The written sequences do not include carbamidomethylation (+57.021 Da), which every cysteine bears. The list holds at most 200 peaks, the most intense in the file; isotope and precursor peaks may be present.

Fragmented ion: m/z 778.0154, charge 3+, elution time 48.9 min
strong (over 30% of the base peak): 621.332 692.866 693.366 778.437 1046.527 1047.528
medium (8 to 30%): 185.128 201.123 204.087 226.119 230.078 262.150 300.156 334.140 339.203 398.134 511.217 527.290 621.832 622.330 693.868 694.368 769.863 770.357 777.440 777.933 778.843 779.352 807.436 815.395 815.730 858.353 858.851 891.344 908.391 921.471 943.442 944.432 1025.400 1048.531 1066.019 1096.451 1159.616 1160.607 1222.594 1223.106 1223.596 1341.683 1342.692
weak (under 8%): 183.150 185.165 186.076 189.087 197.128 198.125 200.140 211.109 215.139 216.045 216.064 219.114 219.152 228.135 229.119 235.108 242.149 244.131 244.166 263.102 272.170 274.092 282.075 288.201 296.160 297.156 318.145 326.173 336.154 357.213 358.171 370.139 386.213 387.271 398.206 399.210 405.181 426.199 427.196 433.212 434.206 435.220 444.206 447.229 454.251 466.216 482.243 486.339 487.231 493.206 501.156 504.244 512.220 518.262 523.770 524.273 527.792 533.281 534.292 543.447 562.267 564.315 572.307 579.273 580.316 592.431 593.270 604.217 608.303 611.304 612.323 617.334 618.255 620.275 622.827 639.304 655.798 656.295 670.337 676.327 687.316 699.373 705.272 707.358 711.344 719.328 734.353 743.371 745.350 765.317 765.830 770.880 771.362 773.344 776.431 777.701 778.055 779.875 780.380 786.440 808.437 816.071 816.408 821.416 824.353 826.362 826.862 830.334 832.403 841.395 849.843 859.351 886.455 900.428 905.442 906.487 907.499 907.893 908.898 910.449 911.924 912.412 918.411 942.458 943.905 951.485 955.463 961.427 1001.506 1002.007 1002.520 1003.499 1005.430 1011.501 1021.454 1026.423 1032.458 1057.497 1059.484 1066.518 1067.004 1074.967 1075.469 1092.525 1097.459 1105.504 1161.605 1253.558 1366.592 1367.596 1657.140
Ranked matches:
1. ALDFAVGEYNK[Formyl]ASNDM[Oxidation]YHSR - speculative
Neutral mass: 2331.024 Da
Peak identities: 185.13 b_2, 262.15 y_2, 300.16 b_3, 399.21 y_3, 447.23 b_4, 518.26 b_5, 562.27 y_4, 617.33 b_6, 618.26 y_10-NH3^2, 765.32 y_12^2, 826.36 y_14-CH4SO^2, 826.86 y_14-CH4SO^2+i, 849.84 y_14-NH3^2, 858.35 y_14^2, 858.85 y_14^2+i, 859.35 y_14^2+2i, 907.89 y_15^2, 908.39 y_15^2+i, 908.90 y_15^2+2i, 1025.40 y_8, 1096.45 y_9, 1097.46 y_9+i, 1366.59 y_11, 1367.60 y_11+i

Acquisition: The sample was taken from Homo sapiens. Conditions of this sample: health: colorectal cancer. Protease for the digest: trypsin. The peptide ions were fragmented by HCD; the mass spectrometer was Q Exactive.